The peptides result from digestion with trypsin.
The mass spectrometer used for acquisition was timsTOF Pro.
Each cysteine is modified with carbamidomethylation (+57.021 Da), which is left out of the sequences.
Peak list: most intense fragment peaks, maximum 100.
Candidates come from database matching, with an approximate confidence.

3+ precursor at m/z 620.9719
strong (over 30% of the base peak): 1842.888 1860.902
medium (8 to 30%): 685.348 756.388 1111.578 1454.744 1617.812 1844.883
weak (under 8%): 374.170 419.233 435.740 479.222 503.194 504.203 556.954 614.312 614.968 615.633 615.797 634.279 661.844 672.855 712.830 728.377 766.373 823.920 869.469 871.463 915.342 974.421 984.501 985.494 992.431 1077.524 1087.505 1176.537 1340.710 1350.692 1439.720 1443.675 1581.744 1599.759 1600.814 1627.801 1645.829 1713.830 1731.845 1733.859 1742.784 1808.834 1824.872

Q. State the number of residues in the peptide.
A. It contains 15 residues.

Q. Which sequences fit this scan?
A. ENYNLDKDIAEHLMR, 99%

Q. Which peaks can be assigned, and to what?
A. {"b4-H2O": 503.194, "y10++": 614.312, "precursor-H2O+++": 614.968, "b5": 634.279, "y11-H2O++": 661.844, "y5": 685.348, "b12-H2O++": 712.830, "y6": 756.388, "y7": 869.469, "b8-H2O": 974.421, "y8": 984.501, "b8": 992.431, "b9-H2O": 1087.505, "b10": 1176.537, "y11": 1340.710, "y12": 1454.744, "y13": 1617.812, "y14-H2O": 1713.830, "y14": 1731.845, "precursor": 1860.902}

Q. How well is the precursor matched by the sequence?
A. Theoretical m/z = 620.9685, thus error = +5.5 ppm.

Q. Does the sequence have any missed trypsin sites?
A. 1, after K7.

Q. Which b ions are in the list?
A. b5, b8 and b10.